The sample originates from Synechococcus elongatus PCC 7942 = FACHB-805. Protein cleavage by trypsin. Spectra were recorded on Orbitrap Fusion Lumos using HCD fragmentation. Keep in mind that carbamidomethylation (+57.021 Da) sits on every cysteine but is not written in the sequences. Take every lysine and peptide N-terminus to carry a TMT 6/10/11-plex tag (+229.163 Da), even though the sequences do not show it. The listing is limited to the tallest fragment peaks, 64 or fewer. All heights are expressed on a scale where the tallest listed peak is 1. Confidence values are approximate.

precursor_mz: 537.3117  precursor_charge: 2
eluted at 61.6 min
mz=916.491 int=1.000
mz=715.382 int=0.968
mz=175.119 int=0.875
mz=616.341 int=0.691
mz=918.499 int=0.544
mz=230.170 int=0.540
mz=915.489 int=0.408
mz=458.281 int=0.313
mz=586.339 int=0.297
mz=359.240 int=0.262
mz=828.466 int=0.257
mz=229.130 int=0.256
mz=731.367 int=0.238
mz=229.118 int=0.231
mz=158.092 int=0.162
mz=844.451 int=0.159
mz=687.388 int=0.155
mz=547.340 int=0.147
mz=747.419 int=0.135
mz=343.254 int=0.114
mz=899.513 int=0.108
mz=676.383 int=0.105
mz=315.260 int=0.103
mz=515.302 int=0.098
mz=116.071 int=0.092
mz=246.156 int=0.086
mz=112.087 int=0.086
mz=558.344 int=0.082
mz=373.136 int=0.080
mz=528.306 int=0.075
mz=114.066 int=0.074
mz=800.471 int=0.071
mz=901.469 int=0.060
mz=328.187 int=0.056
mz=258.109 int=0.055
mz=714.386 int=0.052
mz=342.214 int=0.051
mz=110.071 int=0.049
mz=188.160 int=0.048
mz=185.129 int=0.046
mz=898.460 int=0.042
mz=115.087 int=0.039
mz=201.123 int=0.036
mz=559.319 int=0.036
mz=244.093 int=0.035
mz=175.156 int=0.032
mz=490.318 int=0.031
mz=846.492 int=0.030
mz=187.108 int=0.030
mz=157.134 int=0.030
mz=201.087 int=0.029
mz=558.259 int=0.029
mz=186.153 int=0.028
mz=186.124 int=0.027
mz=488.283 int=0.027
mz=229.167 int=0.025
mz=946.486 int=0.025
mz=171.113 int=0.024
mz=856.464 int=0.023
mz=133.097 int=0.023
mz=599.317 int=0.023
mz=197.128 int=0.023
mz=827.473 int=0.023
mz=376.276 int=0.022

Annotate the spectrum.
| m/z | ion |
|---|---|
| 715.38 | b5 |
| 175.12 | y1 |
| 616.34 | y6 |
| 230.17 | tag ion |
| 458.28 | b2 |
| 586.34 | b4 |
| 359.24 | y3 |
| 828.47 | b6 |
| 229.13 | y2-NH3 |
| 731.37 | y7 |
| 158.09 | y1-NH3 |
| 687.39 | a5 |
| 343.25 | b1 |
| 315.26 | a1 |
| 515.30 | b3 |
| 246.16 | y2 |
| 112.09 | immonium R-NH3 |
| 558.34 | a4 |
| 373.14 | int N[Deamidated]GAE |
| 528.31 | prec-H2O(2+) |
| 800.47 | a6 |
| 258.11 | int GAE |
| 342.21 | y3-NH3 |
| 185.13 | int IA |
| 559.32 | y5 |
| 244.09 | int N[Deamidated]GA |
| 157.13 | int IA-CO |
| 201.09 | int AE |
| 488.28 | y4 |
| 599.32 | y6-NH3 |

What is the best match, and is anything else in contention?
* LN[Deamidated]GAEIAR, probability 0.99